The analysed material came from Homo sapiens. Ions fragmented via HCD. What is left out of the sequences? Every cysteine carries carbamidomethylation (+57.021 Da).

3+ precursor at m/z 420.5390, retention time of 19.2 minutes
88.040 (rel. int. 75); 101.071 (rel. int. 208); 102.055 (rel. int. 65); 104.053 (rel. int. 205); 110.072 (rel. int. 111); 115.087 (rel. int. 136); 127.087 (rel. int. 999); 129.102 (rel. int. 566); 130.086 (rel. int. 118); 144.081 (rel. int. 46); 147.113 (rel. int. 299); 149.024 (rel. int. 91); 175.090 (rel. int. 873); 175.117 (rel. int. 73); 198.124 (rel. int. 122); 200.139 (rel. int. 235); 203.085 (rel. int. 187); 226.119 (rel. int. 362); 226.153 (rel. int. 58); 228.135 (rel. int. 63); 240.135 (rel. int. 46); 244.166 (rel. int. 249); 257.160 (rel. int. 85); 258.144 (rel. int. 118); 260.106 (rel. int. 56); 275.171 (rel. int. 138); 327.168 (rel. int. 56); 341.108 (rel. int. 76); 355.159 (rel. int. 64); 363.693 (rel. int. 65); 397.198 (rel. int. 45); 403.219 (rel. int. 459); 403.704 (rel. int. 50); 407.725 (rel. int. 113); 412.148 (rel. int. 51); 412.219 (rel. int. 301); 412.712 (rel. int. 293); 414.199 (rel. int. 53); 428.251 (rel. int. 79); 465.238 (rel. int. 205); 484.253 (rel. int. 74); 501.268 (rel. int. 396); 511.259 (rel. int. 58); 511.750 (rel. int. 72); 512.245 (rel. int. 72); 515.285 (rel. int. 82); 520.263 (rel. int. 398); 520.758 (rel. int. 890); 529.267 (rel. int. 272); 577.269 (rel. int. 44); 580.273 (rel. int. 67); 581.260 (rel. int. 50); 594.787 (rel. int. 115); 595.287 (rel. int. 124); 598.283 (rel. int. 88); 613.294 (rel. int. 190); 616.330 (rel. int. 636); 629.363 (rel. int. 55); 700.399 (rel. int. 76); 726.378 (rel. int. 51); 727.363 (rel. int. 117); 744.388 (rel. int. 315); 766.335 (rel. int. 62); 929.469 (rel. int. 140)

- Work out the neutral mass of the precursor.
  M = (m/z − 1.00728) × 3 = 1258.595 Da.

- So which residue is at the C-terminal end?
  K, lysine.

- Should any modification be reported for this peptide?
  Yes, deamidation on N4.

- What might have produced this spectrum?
  1) AMQN[+0.9840]NAKPEQK [90%]
2) AMQNN[+0.9840]AKPEQK [10%]

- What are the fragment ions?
  y1 +K at 147.113; y2 +Q at 275.171; y4 +PE at 501.268; y5 +K at 629.363; y6 +A at 700.399; y7 2+ +N at 407.725; y8 +N[+0.9840] at 929.469; y8 2+ at 465.238; y9 2+ +Q at 529.267; y10 2+ +M at 594.787; b2 +AM at 203.085; y1-H2O at 129.102; y1-NH3 at 130.086; y2-H2O at 257.160; y2-NH3 at 258.144; y9-H2O 2+ at 520.263; y9-NH3 2+ at 520.758; a2 at 175.090; internal PEQ at 355.159; Q immonium at 101.071; E immonium at 102.055; M immonium at 104.053; y10 2+ iso1 at 595.287

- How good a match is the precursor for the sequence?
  -1.9 ppm, based on a calculated m/z of 420.5398.

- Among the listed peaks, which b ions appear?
  b2.

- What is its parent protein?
  Proteasomal ubiquitin receptor ADRM1 (ADRM1, Q16186), residues 380 to 390.

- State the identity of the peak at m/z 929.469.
  m/z 929.469 is y8: the last 8 residues (NNAKPEQK), charge 1+.